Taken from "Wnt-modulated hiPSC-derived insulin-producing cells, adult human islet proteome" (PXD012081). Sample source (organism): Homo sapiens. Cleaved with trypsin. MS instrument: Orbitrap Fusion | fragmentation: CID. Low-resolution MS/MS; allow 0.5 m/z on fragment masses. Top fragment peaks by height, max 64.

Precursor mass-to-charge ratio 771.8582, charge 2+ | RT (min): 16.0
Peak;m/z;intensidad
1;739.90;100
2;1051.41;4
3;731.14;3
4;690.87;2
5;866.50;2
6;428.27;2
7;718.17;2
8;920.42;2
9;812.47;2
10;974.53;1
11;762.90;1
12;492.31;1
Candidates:
* (tmt)-M(ox)DNVTGGMETSR (prob. 0.85)
Mods: a TMT 6/10/11-plex tag on the N-terminus and oxidation on M1
Precursor error: +0.1 ppm
Matched intensity: 0%
Backbone bonds with an ion: 0 of 11
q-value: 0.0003
Protein match: Collectin-12 (COLEC12, Q5KU26)
Organism: Homo sapiens
Stretches of unproven order: M1-R12
Annotation: no assignments